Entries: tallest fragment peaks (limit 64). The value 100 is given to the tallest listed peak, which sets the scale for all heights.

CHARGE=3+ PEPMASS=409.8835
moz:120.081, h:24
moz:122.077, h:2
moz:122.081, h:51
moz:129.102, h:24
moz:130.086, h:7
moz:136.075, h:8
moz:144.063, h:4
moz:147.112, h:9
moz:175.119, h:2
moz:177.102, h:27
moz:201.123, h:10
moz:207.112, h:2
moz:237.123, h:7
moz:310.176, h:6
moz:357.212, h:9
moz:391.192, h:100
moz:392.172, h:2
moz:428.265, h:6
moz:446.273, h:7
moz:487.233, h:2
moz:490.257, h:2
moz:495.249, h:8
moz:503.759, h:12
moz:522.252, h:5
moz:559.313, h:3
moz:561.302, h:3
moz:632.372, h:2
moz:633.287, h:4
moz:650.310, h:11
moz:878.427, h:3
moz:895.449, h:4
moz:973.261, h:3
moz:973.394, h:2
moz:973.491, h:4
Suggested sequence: GFKLDQQTYK, confident
Modified residues: none; Formula: C56H86N14O17; Cleavages seen: 5 of 9; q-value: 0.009; Protein: Hydin-like protein (SS50377_14303, V6LPU5); Protein's organism: Spironucleus salmonicida; Precursor neutral mass: 1226.629 Da
Assignments:
m/z 147.112: y1
m/z 310.176: y2
m/z 895.449: y7
m/z 446.273: b4
m/z 561.302: b5
m/z 129.102: y1-H2O
m/z 130.086: y1-NH3
m/z 522.252: y4-NH3
m/z 650.310: y5-NH3
m/z 878.427: y7-NH3
m/z 503.759: y8-NH3^2
m/z 428.265: b4-H2O
m/z 177.102: a2
m/z 357.212: int KLD
m/z 120.081: imm. F
m/z 136.075: imm. Y

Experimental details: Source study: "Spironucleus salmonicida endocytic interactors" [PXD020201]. Organism of origin: Spironucleus salmonicida. Sample conditions: extract: native anti-HA co-immunoprecipitation eluate. Cleavage enzyme: trypsin. Acquired on Orbitrap Fusion Lumos.